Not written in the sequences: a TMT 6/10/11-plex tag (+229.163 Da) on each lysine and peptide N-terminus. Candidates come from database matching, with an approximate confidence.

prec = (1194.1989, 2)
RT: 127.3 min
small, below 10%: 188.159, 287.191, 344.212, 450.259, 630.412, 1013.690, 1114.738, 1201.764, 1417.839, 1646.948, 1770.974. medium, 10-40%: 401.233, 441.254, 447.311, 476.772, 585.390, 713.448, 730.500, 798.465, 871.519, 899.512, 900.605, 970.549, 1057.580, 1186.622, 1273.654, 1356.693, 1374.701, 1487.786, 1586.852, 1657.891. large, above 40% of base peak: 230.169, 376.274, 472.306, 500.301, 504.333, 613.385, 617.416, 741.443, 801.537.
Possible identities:
1. GGGVIQGTASESTLVALLGAK: firm
Modified residues: only the fixed ones; Elemental formula: C99[13C]8H185N25[15N]2O33; Calculated monoisotopic mass: 2386.3837 Da; Intensity explained: 96%; Cleavages seen: 20 of 20; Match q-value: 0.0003; Precursor neutral mass: 2386.383 Da
Peak assignments: {"whole tag": 230.169, "b1": 287.191, "b2": 344.212, "y1": 376.274, "b3": 401.233, "y2": 447.311, "a4": 472.306, "b4": 500.301, "y3": 504.333, "a5": 585.390, "b5": 613.385, "y4": 617.416, "a6": 713.448, "y5": 730.500, "b6": 741.443, "b7": 798.465, "y6": 801.537, "a8": 871.519, "b8": 899.512, "y7": 900.605, "b9": 970.549, "y8": 1013.690, "b10": 1057.580, "y9": 1114.738, "b11": 1186.622, "y10": 1201.764, "b12": 1273.654, "b13-H2O": 1356.693, "b13": 1374.701, "y12": 1417.839, "b14": 1487.786, "b15": 1586.852, "y15": 1646.948, "b16": 1657.891, "b17": 1770.974}

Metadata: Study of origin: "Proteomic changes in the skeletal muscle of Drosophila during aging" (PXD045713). The sample was prepared from Drosophila melanogaster. Digestion of the proteins employed trypsin. Instrument used: Orbitrap Fusion. Fragmentation used: HCD.